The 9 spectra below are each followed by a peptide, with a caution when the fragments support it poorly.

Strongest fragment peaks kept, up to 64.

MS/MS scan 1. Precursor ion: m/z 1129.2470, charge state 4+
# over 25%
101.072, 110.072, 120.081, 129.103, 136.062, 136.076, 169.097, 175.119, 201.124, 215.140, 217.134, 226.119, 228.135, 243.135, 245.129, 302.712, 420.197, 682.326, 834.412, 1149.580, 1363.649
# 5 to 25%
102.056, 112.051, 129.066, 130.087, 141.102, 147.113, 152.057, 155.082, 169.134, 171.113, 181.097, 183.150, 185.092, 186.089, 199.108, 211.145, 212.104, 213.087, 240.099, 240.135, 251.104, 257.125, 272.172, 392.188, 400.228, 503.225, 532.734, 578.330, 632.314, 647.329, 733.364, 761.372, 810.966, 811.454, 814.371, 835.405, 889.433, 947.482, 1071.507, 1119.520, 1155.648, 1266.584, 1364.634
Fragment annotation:
* 101.072 = imm. Q
* 102.056 = imm. E
* 120.081 = imm. F
* 136.076 = imm. Y
* 175.119 = y1
* 632.314 = y5
* 647.329 = b5-98
* 733.364 = y6
* 834.412 = y7
* 947.482 = y8
* 1149.580 = y10
Shortlist:
1. T[+79.9663]FRYPSEDEADDENALEVMDEQEQESLITTLTTQNSQR via the M+1 peak (0.40)
2. TFRYPS[+79.9663]EDEADDENALEVMDEQEQESLITTLTTQNSQR via the M+1 peak (0.10)
3. TFRY[+79.9663]PSEDEADDENALEVMDEQEQESLITTLTTQNSQR via the M+1 peak (0.10)
4. something unlisted (0.40)
These differ only in where the modification sits.
Observed mass: 4512.959 Da (M+1 peak)

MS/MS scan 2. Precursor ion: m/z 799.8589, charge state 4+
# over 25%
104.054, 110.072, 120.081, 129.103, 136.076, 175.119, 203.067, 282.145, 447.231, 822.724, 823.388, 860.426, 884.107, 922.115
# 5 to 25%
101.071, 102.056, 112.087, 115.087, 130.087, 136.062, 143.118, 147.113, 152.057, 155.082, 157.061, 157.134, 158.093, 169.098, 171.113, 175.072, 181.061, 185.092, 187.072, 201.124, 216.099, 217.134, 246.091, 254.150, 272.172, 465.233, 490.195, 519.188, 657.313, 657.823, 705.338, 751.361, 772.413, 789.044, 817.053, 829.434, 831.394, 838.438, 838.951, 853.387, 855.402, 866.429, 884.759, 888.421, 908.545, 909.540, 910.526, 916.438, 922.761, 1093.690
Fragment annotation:
* 101.071 = imm. Q
* 102.056 = imm. E
* 104.054 = imm. M
* 110.072 = imm. H
* 112.087 = imm. R-17
* 136.076 = imm. Y
* 158.093 = y1-17
* 175.072 = a2
* 175.119 = y1
* 203.067 = b2
* 447.231 = y4
* 465.233 = y8(2+)
* 519.188 = b5
* 657.313 = y12(2+)
* 831.394 = y15(2+)
* 888.421 = y16(2+)
Shortlist:
1. SDMNALT[+79.9663]NHRISNGYQPSAERNPDGQSR via the M+1 peak (0.40)
2. SDMNALTNHRIS[+79.9663]NGYQPSAERNPDGQSR via the M+1 peak (0.35)
3. SDMNALTNHRISNGY[+79.9663]QPSAERNPDGQSR via the M+1 peak (0.10)
4. something unlisted (0.15)
These differ only in where the modification sits.
Observed mass: 3195.406 Da (M+1 peak)

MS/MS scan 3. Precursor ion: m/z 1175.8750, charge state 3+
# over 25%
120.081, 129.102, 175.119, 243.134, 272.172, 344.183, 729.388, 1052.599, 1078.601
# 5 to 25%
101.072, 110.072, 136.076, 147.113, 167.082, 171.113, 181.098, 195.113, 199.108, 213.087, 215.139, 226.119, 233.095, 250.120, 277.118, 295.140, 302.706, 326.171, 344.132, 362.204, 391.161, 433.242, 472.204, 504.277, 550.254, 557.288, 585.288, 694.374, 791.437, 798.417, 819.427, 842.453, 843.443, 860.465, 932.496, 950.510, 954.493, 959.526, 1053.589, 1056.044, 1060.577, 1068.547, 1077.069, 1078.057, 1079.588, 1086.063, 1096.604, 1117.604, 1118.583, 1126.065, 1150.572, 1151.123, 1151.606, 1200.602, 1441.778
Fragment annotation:
* 101.072 = imm. Q
* 120.081 = imm. F
* 129.102 = y1-18
* 136.076 = imm. Y
* 147.113 = y1
* 215.139 = a2
* 243.134 = b2
* 326.171 = b3-18
* 344.183 = b3
* 362.204 = y4
* 391.161 = int. FEN
* 433.242 = y5
* 504.277 = y6
* 550.254 = int. PPPEE
* 694.374 = int. PPEEIK
* 729.388 = y8
* 798.417 = y9-98
* 1441.778 = y15-98
Shortlist:
1. LETMFENYPPPEEIKS[+79.9663]PVATFKS[+79.9663]PQAAAGSK via the M+1 peak (0.70)
2. LETMFEN[+0.9840]YPPPEEIKS[+79.9663]PVATFKS[+79.9663]PQAAAGSK (0.05)
3. LETMFENY[+79.9663]PPPEEIKSPVATFKS[+79.9663]PQAAAGSK via the M+1 peak (0.05)
4. something unlisted (0.20)
Observed mass: 3524.603 Da (M+1 peak)

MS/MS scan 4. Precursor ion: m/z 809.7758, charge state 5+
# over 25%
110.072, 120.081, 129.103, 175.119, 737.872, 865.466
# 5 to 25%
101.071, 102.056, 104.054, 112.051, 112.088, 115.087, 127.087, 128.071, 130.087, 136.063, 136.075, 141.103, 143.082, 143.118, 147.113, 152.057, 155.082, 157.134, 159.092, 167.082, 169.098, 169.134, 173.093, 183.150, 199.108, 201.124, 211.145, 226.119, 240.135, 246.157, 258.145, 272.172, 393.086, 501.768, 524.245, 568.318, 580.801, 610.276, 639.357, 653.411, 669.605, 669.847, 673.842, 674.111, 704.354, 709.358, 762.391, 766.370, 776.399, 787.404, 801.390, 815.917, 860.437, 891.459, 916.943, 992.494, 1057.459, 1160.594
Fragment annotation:
* 102.056 = imm. E
* 104.054 = imm. M
* 110.072 = imm. H
* 112.088 = imm. R-17
* 115.087 = int. AA-28
* 120.081 = imm. F
* 141.103 = int. PA-28
* 143.082 = int. AA
* 159.092 = imm. W
* 169.098 = int. PA
* 173.093 = b3(2+)
* 175.119 = y1
* 199.108 = int. PT
* 240.135 = b2-18
* 258.145 = b2
* 501.768 = y10(2+)
* 524.245 = int. PTTSH
* 580.801 = y12(2+)
* 673.842 = y13(2+)
* 709.358 = y14(2+)
* 737.872 = y15(2+)
* 787.404 = y16(2+)
* 815.917 = y17(2+)
* 865.466 = y9
* 916.943 = y19(2+)
* 1160.594 = y12
Shortlist:
1. KESFASTSMS[+79.9663]PTTSHPSTPAVDSGVGAWGTHPAASAVHGR via the M+1 peak (0.35)
2. KESFAS[+79.9663]TSMSPTTSHPSTPAVDSGVGAWGTHPAASAVHGR via the M+1 peak (0.10)
3. KES[+79.9663]FASTSMSPTTSHPSTPAVDSGVGAWGTHPAASAVHGR via the M+1 peak (0.10)
4. KESFASTS[+79.9663]MSPTTSHPSTPAVDSGVGAWGTHPAASAVHGR via the M+1 peak (0.10)
5. something unlisted (0.35)
These differ only in where the modification sits.
Observed mass: 4043.843 Da (M+1 peak)

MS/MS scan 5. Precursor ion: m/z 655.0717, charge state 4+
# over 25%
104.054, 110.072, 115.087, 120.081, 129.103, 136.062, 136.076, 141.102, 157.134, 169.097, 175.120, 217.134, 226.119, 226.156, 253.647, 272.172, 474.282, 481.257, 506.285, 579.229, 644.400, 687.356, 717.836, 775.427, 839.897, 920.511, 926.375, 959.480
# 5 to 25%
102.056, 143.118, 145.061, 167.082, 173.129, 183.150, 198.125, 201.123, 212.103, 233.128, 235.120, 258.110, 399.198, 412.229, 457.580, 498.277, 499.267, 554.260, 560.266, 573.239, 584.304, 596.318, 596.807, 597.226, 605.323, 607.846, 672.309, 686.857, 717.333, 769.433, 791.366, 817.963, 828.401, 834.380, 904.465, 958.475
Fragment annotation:
* 104.054 = imm. M
* 110.072 = imm. H
* 120.081 = imm. F
* 175.120 = y1
* 253.647 = y4(2+)
* 258.110 = b3-18
* 272.172 = y2
* 412.229 = y7(2+)
* 506.285 = y4
* 607.846 = y11-98(2+)
* 920.511 = y8
Shortlist:
1. SSTPQMGGISGTSIPKS[+79.9663]PGFLPHPR via the M+1 peak (0.45)
2. S[+79.9663]STPQMGGISGTSIPKSPGFLPHPR via the M+1 peak (0.10)
3. SST[+79.9663]PQMGGISGTSIPKSPGFLPHPR via the M+1 peak (0.10)
4. SS[+79.9663]TPQMGGISGTSIPKSPGFLPHPR via the M+1 peak (0.05)
5. something unlisted (0.30)
These differ only in where the modification sits.
Observed mass: 2616.258 Da (M+1 peak)

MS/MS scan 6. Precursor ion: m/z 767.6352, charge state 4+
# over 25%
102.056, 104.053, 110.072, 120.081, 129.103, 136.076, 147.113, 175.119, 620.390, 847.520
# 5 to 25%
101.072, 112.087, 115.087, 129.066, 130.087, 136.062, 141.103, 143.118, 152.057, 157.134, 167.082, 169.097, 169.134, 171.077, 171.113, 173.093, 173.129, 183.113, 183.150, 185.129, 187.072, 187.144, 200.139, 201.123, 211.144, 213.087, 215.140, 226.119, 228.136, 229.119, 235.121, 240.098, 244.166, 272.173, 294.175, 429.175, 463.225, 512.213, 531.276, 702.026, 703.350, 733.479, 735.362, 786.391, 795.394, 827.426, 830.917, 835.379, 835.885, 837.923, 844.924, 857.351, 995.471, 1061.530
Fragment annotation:
* 104.053 = imm. M
* 112.087 = imm. R-17
* 120.081 = imm. F
* 175.119 = y1
* 620.390 = y5
* 703.350 = b14-98(2+)
* 733.479 = y6
* 795.394 = b16-98(2+)
* 835.379 = b16-18(2+)
* 835.885 = b16-18(2+) isotope
* 844.924 = b17-98(2+)
* 847.520 = y7
Shortlist:
1. DDGPVRPSSRGPTT[+79.9663]PSVMSTLNLGLFKR via the M+2 peak (0.35)
2. DDGPVRPS[+79.9663]SRGPTTPSVMSTLNLGLFKR via the M+2 peak (0.20)
3. DDGPVRPSS[+79.9663]RGPTTPSVMSTLNLGLFKR via the M+2 peak (0.15)
4. DDGPVRPSSRGPT[+79.9663]TPSVMSTLNLGLFKR via the M+2 peak (0.10)
5. something unlisted (0.20)
These differ only in where the modification sits.
Observed mass: 3066.512 Da (M+2 peak)

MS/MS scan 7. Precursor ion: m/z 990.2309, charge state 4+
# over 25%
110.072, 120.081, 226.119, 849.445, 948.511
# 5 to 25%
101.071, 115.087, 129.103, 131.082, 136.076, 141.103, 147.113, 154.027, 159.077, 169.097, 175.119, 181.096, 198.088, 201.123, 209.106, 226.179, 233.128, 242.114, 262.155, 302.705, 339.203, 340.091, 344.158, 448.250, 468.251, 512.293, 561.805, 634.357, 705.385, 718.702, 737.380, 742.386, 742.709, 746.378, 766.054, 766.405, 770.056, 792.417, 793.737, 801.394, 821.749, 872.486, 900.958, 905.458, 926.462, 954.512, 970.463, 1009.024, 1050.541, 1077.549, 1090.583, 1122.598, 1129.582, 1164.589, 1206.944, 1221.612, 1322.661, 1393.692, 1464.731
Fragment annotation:
* 101.071 = imm. Q
* 110.072 = imm. H
* 131.082 = a2
* 136.076 = imm. Y
* 159.077 = b2
* 175.119 = y1
* 242.114 = b3-98
* 262.155 = y2
* 340.091 = b3
* 448.250 = y4
* 634.357 = y6
* 705.385 = y7
* 792.417 = y8
* 801.394 = y17(2+)
* 849.445 = y9
* 948.511 = y10
* 1077.549 = y11
* 1129.582 = b22-98(2+)
* 1164.589 = y12
* 1221.612 = y13
* 1322.661 = y14
* 1393.692 = y15
* 1464.731 = y16
Shortlist:
1. SAT[+79.9663]PYGQNHAGSAIPRPVLETQHAATGSEVGSASVSVSR via the M+1 peak (0.75)
2. S[+79.9663]ATPYGQNHAGSAIPRPVLETQHAATGSEVGSASVSVSR via the M+1 peak (0.10)
3. something unlisted (0.15)
These differ only in where the modification sits.
Observed mass: 3956.894 Da (M+1 peak)

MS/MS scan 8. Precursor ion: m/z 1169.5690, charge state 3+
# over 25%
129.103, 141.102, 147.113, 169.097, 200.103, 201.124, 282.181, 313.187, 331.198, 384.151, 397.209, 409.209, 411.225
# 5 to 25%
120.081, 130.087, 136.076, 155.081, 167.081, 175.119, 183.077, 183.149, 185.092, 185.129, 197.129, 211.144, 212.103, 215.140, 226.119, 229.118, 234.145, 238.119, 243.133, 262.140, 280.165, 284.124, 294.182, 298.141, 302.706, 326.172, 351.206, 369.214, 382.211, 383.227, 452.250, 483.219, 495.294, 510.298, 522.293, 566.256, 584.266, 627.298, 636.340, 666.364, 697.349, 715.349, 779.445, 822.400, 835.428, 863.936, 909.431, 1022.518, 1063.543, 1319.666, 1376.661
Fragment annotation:
* 120.081 = imm. F
* 129.103 = y1-18
* 130.087 = y1-17
* 147.113 = y1
* 183.077 = b2-17
* 200.103 = b2
* 226.119 = int. GPA
* 262.140 = y2
* 298.141 = int. PAE
* 313.187 = b3
* 326.172 = int. LPN[+0.9840]
* 369.214 = int. TGPL
* 409.209 = y3
* 411.225 = int. PAEL
* 452.250 = b5-17
* 522.293 = y4
* 636.340 = y5
* 666.364 = b8-18
* 779.445 = b9-18
* 822.400 = y7
* 835.428 = y16-98(2+)
* 863.936 = y17-98(2+)
* 909.431 = y8
* 1022.518 = y9
* 1376.661 = y13
Shortlist:
1. AQLVGAGSLPN[+0.9840]GDVTLSTGPLT[+79.9663]GPAELSGENIFDK (0.85)
2. AQLVGAGSLPNGDVTLSTGPLT[+79.9663]GPAELSGENIFDK via the M+1 peak (0.05)
A deamidated peptide is hard to tell from a heavier isotope of the unmodified one.
Theoretical neutral mass: 3505.6865 Da
Intensity explained: 43%
Observed mass: 3505.685 Da

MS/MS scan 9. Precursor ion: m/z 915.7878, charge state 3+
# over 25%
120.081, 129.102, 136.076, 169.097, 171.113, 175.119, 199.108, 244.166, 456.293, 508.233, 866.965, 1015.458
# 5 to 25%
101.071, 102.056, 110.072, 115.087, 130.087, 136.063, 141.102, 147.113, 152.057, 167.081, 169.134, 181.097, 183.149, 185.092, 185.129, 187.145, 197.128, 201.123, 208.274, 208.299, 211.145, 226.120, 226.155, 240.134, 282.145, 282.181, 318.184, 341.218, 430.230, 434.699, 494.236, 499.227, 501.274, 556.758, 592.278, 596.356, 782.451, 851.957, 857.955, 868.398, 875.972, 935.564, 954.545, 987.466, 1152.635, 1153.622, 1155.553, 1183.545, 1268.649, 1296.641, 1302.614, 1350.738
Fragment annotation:
* 110.072 = imm. H
* 120.081 = imm. F
* 169.097 = b2-18
* 175.119 = y1
* 282.181 = int. PAL
* 434.699 = b8(2+)
* 456.293 = y4
* 499.227 = b9-18(2+)
* 508.233 = b9(2+)
* 556.758 = b10(2+)
* 592.278 = b11(2+)
* 596.356 = y6-98
* 782.451 = y8-98
* 868.398 = b8
* 954.545 = y10-98
* 987.466 = a9
* 1015.458 = b9
* 1152.635 = y12-98
* 1155.553 = a11
* 1183.545 = b11
* 1296.641 = b12
* 1350.738 = y14-98
Shortlist:
1. SVHDRDSAFPALPTPTTASVAS[+79.9663]PLAR via the M+1 peak (0.85)
2. something unlisted (0.15)
Theoretical neutral mass: 2743.3331 Da
Intensity explained: 41%
Observed mass: 2744.342 Da (M+1 peak)

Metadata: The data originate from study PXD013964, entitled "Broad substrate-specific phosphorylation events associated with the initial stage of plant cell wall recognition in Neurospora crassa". Origin (species): Neurospora crassa. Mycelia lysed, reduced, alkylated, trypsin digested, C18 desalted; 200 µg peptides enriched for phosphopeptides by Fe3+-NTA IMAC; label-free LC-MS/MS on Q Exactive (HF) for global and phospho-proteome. Protease: trypsin.